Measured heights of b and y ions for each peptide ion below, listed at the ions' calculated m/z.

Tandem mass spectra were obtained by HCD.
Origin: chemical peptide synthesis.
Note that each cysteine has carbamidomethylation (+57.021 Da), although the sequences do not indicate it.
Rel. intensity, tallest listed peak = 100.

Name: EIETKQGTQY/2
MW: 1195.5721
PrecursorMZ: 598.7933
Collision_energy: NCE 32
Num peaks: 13
182.081 72 y1
243.134 39 b2
310.140 16 y2
372.177 7 b3
411.187 4 y3
473.224 7 b4
508.256 7 b9²⁺
596.267 24 y5
724.362 53 y6
729.378 7 b6
825.410 74 y7
887.447 8 b8
954.453 100 y8

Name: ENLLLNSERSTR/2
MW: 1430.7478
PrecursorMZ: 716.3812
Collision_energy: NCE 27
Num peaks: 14
175.119 40 y1
244.093 32 b2
276.167 8 y2
357.177 48 b3
363.199 16 y3
470.261 28 b4
481.754 4 y8²⁺
519.300 44 y4
538.296 12 y9²⁺
583.345 12 b5
594.838 8 y10²⁺
651.860 100 y11²⁺
1069.564 4 b9
1257.643 20 b11

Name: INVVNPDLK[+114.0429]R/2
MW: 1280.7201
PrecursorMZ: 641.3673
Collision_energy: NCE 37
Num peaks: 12
175.119 33 y1
228.134 100 b2
327.203 31 b3
371.714 6 y5²⁺
417.257 3 y2
530.341 38 y3
645.368 8 y4
742.421 69 y5
856.464 59 y6
955.532 49 y7
1054.600 15 y8
1168.643 7 y9

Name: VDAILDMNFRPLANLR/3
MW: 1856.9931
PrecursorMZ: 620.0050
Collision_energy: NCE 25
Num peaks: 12
215.103 17 b2
286.140 21 b3
399.224 6 b4
512.308 1 b5
550.820 2 y9²⁺
616.340 10 y10²⁺
673.854 32 y11²⁺
683.420 2 y6
730.396 100 y12²⁺
786.938 26 y13²⁺
822.456 49 y14²⁺
879.970 30 y15²⁺

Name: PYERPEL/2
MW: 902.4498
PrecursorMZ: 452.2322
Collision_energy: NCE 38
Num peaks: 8
132.102 7 y1
261.123 3 b2
358.197 23 y3
514.298 15 y4
546.267 2 b4
643.341 41 y5
772.362 2 b6
806.404 100 y6

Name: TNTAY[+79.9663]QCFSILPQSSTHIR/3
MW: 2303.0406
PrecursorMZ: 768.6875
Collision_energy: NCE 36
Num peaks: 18
175.119 8 y1
216.098 12 b2
288.203 3 y2
317.146 4 b3
388.183 2 b4
425.262 3 y3
463.246 18 y8²⁺
526.310 2 y4
613.342 6 y5
631.212 5 b5
700.374 21 y6
759.271 3 b6
828.432 10 y7
919.302 4 b7
925.485 100 y8
1038.569 15 y9
1151.653 3 y10
1238.685 5 y11

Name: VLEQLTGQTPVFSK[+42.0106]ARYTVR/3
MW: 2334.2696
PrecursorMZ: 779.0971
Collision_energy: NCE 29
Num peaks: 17
175.119 4 y1
213.160 17 b2
342.202 5 b3
470.261 7 b4
583.345 3 b5
585.325 2 y9²⁺
683.385 21 y11²⁺
684.393 4 b6
733.909 14 y12²⁺
797.939 10 y13²⁺
826.449 62 y14²⁺
869.473 1 b8
876.973 100 y15²⁺
933.515 42 y16²⁺
997.545 24 y17²⁺
1062.066 22 y18²⁺
1118.608 2 y19²⁺

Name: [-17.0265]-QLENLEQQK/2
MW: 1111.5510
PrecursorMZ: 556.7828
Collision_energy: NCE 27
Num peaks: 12
147.113 82 y1
225.123 27 b2
275.171 19 y2
354.166 24 b3
380.203 6 y6²⁺
403.230 31 y3
444.725 5 y7²⁺
468.209 44 b4
532.273 100 y4
581.293 55 b5
645.357 36 y5
759.400 42 y6

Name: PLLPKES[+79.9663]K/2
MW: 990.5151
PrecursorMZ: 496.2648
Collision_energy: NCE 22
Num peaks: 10
147.113 3 y1
211.144 92 b2
314.111 4 y2
324.228 64 b3
391.196 5 y6²⁺
571.249 2 y4
668.302 100 y5
678.419 6 b6
781.386 54 y6
894.470 10 y7

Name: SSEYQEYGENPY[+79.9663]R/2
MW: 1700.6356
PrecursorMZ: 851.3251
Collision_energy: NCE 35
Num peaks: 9
175.071 11 b2
175.119 16 y1
304.114 34 b3
515.201 58 y3
629.244 42 y4
758.287 12 y5
815.308 99 y6
978.372 100 y7
1107.414 37 y8